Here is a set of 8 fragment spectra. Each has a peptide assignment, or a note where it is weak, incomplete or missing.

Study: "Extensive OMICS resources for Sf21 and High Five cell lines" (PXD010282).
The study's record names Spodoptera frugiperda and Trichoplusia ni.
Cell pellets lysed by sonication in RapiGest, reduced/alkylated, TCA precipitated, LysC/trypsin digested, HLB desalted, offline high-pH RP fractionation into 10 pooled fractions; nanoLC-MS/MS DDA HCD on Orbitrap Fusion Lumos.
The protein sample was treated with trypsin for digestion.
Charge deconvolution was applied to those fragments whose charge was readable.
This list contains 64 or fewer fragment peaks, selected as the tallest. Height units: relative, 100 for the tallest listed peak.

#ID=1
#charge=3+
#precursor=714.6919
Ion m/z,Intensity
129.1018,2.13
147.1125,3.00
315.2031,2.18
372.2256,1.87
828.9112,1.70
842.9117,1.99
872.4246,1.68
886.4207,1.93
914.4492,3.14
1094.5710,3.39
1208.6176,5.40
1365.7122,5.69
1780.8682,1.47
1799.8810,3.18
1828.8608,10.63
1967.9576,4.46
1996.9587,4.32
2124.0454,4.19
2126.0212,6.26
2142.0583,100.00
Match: RPNRPSIASNNSSSSQSGPAK [0.60]
Measured neutral mass: 2141.054 Da
Fragment annotation: y1-H2O+ 129.1018 | y1+ 147.1125 | y3+ 315.2031 | y4+ 372.2256 | b18++ 914.4492 | y20-H2O+ 1967.9576 | precursor+ 2142.0583

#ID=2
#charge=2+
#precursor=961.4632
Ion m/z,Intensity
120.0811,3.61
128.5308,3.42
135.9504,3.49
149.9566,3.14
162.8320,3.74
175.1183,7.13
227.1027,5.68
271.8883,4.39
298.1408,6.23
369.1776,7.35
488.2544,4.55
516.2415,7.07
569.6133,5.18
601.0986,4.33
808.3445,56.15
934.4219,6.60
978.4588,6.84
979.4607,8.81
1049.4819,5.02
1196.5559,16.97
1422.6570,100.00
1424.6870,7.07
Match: LDLSAPEFAAVPYEEDR [0.90]
Chemical formula: C86H128N20O30 | Calculated monoisotopic mass: 1920.9105 Da | Precursor error: +0.7 ppm | Bond coverage: 6 of 16 | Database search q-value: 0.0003 | From protein: Pre-mRNA-processing factor 40 homolog A isoform X1 (LOC113497376, A0A7E5VX70) | Residues: 643-659 | Protein's organism: Trichoplusia ni | Measured neutral mass: 1920.912 Da
Fragment annotation: imm. F 120.0811 | y1+ 175.1183 | int PE 227.1027 | int APE 298.1408 | y9-H2O++ 516.2415 | y6+ 808.3445 | y8+ 978.4588 | y9+ 1049.4819 | y10+ 1196.5559 | y12+ 1422.6570

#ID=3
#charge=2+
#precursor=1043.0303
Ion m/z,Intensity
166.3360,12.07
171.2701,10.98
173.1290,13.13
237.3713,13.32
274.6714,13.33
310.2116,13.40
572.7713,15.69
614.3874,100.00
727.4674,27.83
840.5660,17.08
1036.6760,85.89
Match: GNQDAEEM[Oxidation]GTPVILPTGVLK [0.60]
Measured neutral mass: 2084.046 Da
Fragment annotation: int PVI 310.2116 | y6+ 614.3874 | y7+ 727.4674 | y8+ 840.5660 | y10+ 1036.6760

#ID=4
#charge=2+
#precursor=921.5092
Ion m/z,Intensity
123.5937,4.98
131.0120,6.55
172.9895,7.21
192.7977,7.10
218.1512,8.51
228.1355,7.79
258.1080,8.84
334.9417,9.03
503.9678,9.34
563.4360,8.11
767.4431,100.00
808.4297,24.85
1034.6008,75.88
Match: [Acetyl]-M[Oxidation]KTYILLLTLVTC[Carbamidomethyl]SK [0.60]
Measured neutral mass: 1841.004 Da
Fragment annotation: b6+ 808.4297 | b8+ 1034.6008

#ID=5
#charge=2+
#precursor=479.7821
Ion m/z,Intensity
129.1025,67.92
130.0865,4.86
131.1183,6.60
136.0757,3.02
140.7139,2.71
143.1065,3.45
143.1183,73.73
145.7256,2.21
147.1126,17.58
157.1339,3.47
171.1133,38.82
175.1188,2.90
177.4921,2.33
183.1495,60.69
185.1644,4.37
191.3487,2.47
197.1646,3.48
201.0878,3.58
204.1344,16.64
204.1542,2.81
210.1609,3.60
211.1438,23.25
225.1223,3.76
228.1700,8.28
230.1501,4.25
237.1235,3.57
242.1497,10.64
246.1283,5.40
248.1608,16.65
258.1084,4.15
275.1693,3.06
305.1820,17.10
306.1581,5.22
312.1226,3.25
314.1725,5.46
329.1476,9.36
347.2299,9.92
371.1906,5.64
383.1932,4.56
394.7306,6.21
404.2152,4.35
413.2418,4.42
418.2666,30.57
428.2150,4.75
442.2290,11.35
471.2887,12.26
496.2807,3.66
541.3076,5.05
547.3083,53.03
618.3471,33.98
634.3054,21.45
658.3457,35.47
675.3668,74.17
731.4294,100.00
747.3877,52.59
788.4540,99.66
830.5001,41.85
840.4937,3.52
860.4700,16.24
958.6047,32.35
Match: AVIQEAVTK [0.99]
Chemical formula: C42H75N11O14 | Calculated monoisotopic mass: 957.5495 Da | Precursor error: +0.2 ppm | Bond coverage: 7 of 8 | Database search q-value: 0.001 | From protein: Vacuolar protein sorting-associated protein 13 (LOC113507727, A0A7E5X254) | Residues: 192-200 | Protein's organism: Trichoplusia ni | Measured neutral mass: 957.550 Da
Fragment annotation: y1-H2O+ 129.1025 | y1-NH3+ 130.0865 | a2+ 143.1183 | y1+ 147.1126 | b2+ 171.1133 | int EA 201.0878 | y2-H2O+ 230.1501 | int IQ 242.1497 | y2+ 248.1608 | int QE 258.1084 | int QEA 329.1476 | y3+ 347.2299 | int IQE 371.1906 | y7++ 394.7306 | y4+ 418.2666 | int QEAV 428.2150 | int IQEA 442.2290 | y5+ 547.3083 | y6-NH3+ 658.3457 | y6+ 675.3668 | y7+ 788.4540

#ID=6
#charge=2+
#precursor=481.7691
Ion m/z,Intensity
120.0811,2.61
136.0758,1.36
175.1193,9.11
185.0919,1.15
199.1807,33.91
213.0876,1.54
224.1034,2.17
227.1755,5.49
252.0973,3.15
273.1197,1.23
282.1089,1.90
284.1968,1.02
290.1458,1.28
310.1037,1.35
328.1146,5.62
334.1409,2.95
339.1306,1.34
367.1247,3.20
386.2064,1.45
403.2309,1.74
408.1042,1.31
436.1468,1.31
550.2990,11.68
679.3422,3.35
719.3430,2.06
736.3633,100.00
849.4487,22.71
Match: IIGEFLDR [0.99]
Chemical formula: C44H71N11O13 | Calculated monoisotopic mass: 961.5233 Da | Precursor error: +0.4 ppm | Bond coverage: 7 of 7 | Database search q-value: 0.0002 | Measured neutral mass: 961.524 Da
Fragment annotation: imm. F 120.0811 | y1+ 175.1193 | a2+ 199.1807 | b2+ 227.1755 | y2-NH3+ 273.1197 | b3+ 284.1968 | y2+ 290.1458 | int GEF 334.1409 | y3-NH3+ 386.2064 | y3+ 403.2309 | y4+ 550.2990 | y5+ 679.3422 | y6-NH3+ 719.3430 | y6+ 736.3633 | y7+ 849.4487

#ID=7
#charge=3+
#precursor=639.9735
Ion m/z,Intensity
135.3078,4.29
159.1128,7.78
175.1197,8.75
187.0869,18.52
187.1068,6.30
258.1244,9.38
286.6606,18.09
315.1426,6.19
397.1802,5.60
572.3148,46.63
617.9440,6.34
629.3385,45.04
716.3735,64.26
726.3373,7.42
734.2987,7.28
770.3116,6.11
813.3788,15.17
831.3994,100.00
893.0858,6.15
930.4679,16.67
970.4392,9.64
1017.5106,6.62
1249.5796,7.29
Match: AWGATQGAGTSVDSGPAQTR [0.90]
Chemical formula: C79H124N26O30 | Calculated monoisotopic mass: 1916.8977 Da | Precursor error: +0.5 ppm | Bond coverage: 9 of 19 | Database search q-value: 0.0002 | From protein: Active breakpoint cluster region-related protein (LOC113499010, A0A7E5W3B9) | Residues: 1134-1153 | Protein's organism: Trichoplusia ni | Measured neutral mass: 1916.899 Da
Fragment annotation: int SV-CO 159.1128 | y1+ 175.1197 | int SV 187.1068 | b2+ 258.1244 | y5++ 286.6606 | b3+ 315.1426 | y5+ 572.3148 | y6+ 629.3385 | y7+ 716.3735 | y8-H2O+ 813.3788 | y8+ 831.3994 | y9+ 930.4679 | b11-H2O+ 970.4392 | y10+ 1017.5106

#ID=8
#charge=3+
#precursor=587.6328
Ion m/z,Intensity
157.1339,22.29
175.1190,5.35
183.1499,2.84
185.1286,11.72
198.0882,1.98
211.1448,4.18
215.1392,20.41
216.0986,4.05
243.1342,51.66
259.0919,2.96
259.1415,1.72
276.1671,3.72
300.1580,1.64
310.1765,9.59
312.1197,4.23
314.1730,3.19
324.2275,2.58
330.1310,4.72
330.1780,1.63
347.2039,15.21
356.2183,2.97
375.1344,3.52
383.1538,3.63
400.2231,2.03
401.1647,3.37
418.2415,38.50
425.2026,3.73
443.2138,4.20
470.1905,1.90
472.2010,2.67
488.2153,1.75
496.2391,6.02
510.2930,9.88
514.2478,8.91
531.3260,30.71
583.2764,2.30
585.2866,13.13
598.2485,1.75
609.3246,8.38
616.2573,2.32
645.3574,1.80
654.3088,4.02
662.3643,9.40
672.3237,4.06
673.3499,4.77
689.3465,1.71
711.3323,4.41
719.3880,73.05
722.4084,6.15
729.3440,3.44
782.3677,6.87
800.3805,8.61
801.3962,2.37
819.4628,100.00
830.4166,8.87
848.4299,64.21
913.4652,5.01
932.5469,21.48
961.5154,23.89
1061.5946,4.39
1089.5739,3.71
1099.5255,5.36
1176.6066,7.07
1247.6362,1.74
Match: AIEEAASQIEGMLAATR [0.99]
Chemical formula: C73H125N21O27S | Calculated monoisotopic mass: 1759.8774 Da | Precursor error: -0.5 ppm | Bond coverage: 15 of 16 | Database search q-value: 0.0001 | From protein: Huntington interacting protein related 1 isoform X1 (LOC113501983, A0A7E5WEL9) | Residues: 1323-1339 | Protein's organism: Trichoplusia ni | Measured neutral mass: 1759.877 Da
Fragment annotation: a2+ 157.1339 | y1+ 175.1190 | b2+ 185.1286 | int SQ-H2O 198.0882 | int IE-CO 215.1392 | int SQ 216.0986 | int IE 243.1342 | int EE 259.0919 | y2-NH3+ 259.1415 | y2+ 276.1671 | int IEG 300.1580 | int EEA-H2O 312.1197 | b3+ 314.1730 | int EEA 330.1310 | y3-NH3+ 330.1780 | y3+ 347.2039 | int EEAA 401.1647 | y4+ 418.2415 | b4-H2O+ 425.2026 | b4+ 443.2138 | b5-H2O+ 496.2391 | b5+ 514.2478 | y5+ 531.3260 | b6+ 585.2866 | b7-H2O+ 654.3088 | y6+ 662.3643 | b7+ 672.3237 | y7+ 719.3880 | b8-H2O+ 782.3677 | b8+ 800.3805 | y8-H2O+ 830.4166 | y8+ 848.4299 | b9+ 913.4652 | y9+ 961.5154 | y10+ 1089.5739 | b11+ 1099.5255 | y11+ 1176.6066 | y12+ 1247.6362